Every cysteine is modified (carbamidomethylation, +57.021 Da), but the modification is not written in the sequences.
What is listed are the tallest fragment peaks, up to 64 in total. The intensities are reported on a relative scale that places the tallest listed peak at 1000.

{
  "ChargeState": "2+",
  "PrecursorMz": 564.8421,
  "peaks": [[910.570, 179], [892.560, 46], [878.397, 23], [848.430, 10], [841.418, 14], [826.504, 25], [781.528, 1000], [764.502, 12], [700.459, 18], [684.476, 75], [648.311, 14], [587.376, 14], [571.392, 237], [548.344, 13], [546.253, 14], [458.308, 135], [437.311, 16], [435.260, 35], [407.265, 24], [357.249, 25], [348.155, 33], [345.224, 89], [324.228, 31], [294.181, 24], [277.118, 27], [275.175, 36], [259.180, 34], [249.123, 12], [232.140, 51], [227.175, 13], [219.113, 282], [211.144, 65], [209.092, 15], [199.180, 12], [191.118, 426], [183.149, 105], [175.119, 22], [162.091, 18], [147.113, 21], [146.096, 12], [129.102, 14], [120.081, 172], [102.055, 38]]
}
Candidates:
- AFEPILLLGR: high
Modifications: none
Formula: C54H89N13O13
Monoisotopic mass: 1127.6703 Da
Cleavages seen: 8 of 9
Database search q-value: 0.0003
Measured neutral mass: 1127.670 Da
Assignments:
  102.055 immonium E
  120.081 immonium F
  175.119 y1
  183.149 internal PI-CO
  191.118 a2
  199.180 internal IL-CO
  211.144 internal PI
  219.113 b2
  227.175 internal IL
  232.140 y2
  249.123 internal FE-CO
  277.118 internal FE
  324.228 internal PIL
  345.224 y3
  348.155 b3
  437.311 internal PILL
  458.308 y4
  571.392 y5
  684.476 y6
  764.502 y7-NH3
  781.528 y7
  892.560 y8-H2O
  910.570 y8

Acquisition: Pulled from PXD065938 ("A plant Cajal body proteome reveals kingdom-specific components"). The biological material was derived from Nicotiana benthamiana. Sample details: material: leaf nuclear fractions and isolated Cajal bodies; extract: fluorescence-activated sorted nuclei and particles, crosslink reversed; method: label-free, Orbitrap Exploris 480, top20 HCD; pooled peak list. Protease: trypsin. Fragment m/z values are singly charged equivalents where a charge could be assigned, and as recorded otherwise.